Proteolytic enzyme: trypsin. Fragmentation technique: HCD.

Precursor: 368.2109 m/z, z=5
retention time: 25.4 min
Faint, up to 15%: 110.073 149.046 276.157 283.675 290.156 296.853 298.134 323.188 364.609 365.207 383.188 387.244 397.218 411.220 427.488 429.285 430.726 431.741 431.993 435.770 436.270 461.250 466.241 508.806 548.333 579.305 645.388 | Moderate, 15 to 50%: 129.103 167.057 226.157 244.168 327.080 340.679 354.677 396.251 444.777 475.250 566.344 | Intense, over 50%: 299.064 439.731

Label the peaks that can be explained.
110.073,imm H
129.103,y1-H2O
226.157,y2-H2O
244.168,y2
283.675,y5 2+
290.156,b5 2+
296.853,y8 3+
323.188,int(KHG)
354.677,b6 2+
364.609,prec-H2O 5+
396.251,y7 2+
411.220,b7 2+
429.285,y4
430.726,b8-H2O 2+
439.731,b8 2+
444.777,y8 2+
466.241,b9-H2O 2+
475.250,b9 2+
508.806,y10 2+
548.333,int(PKHGK)
566.344,y5
579.305,b5
645.388,int(PPKHGK)

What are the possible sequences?
LGRDHELGAPPKHGKPK, probability 0.99

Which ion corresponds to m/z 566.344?
That's y5 at m/z 566.344, in other words the last 5 residues (HGKPK), charge 1+.

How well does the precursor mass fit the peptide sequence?
The calculated m/z equals 368.2096; accordingly, the error equals +3.4 ppm.

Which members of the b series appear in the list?
b5, b6, b7, b8 and b9.

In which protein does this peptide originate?
Transcriptional adapter 3 (TADA3, O75528), residues 86 to 102.